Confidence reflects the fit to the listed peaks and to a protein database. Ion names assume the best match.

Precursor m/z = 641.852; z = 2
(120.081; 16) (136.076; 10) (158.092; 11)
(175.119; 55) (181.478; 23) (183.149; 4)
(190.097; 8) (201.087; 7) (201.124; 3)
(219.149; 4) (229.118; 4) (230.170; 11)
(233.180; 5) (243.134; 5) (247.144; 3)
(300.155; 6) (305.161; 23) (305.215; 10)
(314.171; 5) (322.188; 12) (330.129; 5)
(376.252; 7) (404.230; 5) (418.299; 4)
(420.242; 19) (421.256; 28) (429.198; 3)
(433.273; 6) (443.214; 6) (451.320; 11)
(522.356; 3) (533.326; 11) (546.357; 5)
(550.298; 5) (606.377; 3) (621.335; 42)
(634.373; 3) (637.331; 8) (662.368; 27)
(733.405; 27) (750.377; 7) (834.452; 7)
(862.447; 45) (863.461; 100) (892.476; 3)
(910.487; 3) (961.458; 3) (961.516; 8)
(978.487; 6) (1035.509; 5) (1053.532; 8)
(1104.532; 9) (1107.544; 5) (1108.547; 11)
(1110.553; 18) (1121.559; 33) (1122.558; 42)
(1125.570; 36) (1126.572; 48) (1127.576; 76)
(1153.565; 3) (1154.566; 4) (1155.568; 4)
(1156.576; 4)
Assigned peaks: 120.081 Imm-F; 158.092 y_1-NH3; 175.119 y_1; 201.087 int EA; 201.124 int EV-CO; 219.149 int VF-CO; 229.118 int EV; 243.134 int LE; 247.144 int VF; 300.155 int AEV; 305.161 y_2-NH3; 305.215 cleaved tag; 314.171 int LEA; 322.188 y_2; 330.129 int EAE; 404.230 y_3-NH3; 420.242 b_1; 421.256 y_3; 429.198 int EAEV; 443.214 int LEAE; 533.326 b_2; 550.298 y_4; 621.335 y_5; 634.373 a_3; 662.368 b_3; 733.405 b_4; 750.377 y_6; 834.452 a_5; 862.447 b_5; 863.461 y_7; 961.516 b_6
Proposed peptide: (+304.21)-DLEAEVFR, probability 99%
Calculated monoisotopic mass: 1281.6890 Da | Bond coverage: 7 of 7 | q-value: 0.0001 | Precursor neutral mass: 1281.689 Da

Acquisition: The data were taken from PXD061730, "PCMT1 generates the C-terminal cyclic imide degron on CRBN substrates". The study's record names Homo sapiens and Mus musculus. Experimental condition: run type: fraction series; material: hippocampus; tmt channels: wild type and Crbn knockout mice (4 each); fraction: 14. Cleaved with trypsin. Spectra were recorded on Orbitrap Eclipse using HCD fragmentation.